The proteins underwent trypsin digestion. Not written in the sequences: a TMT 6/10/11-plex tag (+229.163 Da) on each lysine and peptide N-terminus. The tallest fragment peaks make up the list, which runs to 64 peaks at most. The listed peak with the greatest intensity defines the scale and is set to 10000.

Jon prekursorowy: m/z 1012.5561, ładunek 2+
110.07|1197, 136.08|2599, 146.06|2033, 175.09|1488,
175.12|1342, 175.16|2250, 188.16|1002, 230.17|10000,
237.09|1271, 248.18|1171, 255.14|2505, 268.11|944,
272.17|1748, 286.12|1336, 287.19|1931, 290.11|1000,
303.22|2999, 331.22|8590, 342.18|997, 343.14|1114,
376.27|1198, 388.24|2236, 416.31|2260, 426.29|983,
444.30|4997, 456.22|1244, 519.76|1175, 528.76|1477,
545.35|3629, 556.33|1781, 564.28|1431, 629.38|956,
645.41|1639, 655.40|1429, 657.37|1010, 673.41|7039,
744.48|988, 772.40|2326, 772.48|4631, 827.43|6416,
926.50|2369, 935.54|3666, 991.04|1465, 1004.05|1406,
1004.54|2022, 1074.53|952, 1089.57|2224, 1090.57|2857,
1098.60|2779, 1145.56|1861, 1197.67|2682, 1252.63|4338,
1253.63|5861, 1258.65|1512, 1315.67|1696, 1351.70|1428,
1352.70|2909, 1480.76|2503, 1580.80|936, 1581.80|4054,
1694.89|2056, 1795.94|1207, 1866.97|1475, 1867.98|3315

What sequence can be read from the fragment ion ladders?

Precursor m/z 1012.5561, charge 2+, neutral mass 2023.098 Da.

Series: y; read from: C-terminus; start: water plus a proton (19.018):
y1 175.12: +156.10 = R
y2 272.17: +97.05 = P
y(n) 827.43: +555.26 = a gap, not read here
y(n) 926.50: +99.07 = V
y(n) 1089.57: +163.07 = Y
y(n) 1252.63: +163.06 = Y
y(n) 1351.70: +99.07 = V
y(n) 1580.80: +229.10 = maybe Q + T; order not shown
Remaining mass between the last y ion and MH+: 443.30 = maybe L/I + T, after taking off the terminal +229.16; order not shown

b series read N-terminus first; origin at a proton (1.007):
b1 331.22: +330.21 = T with the terminal +229.16
b2 444.30: +113.08 = L/I
b3 545.35: +101.05 = T
b4 673.41: +128.06 = Q
b5 772.48: +99.07 = V
b6 935.54: +163.06 = Y
b7 1098.60: +163.06 = Y
b8 1197.67: +99.07 = V

From these steps alone: TLTQVYYV<555.26>PR. I and L are not distinguished.

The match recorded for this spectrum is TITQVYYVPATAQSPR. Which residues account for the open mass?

Gap 555.26 -> PATAQS (555.265)
Total: 2023.094 Da calculated, 2023.098 Da from the precursor.

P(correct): 99%
Ions assigned:
- immonium Y, 136.08
- y1, 175.12
- cleaved tag, 230.17
- y2-NH3, 255.14
- y2, 272.17
- a1, 303.22
- b1, 331.22
- y3-NH3, 342.18
- a2, 416.31
- b2-H2O, 426.29
- b2, 444.30
- b3, 545.35
- a4, 645.41
- b4-H2O, 655.40
- b4, 673.41
- a5, 744.48
- b5, 772.48
- y8, 827.43
- y9, 926.50
- b6, 935.54
- y10, 1089.57
- y10 isotope, 1090.57
- b7, 1098.60
- b8, 1197.67
- y11, 1252.63
- y11 isotope, 1253.63
- y12, 1351.70
- y14, 1580.80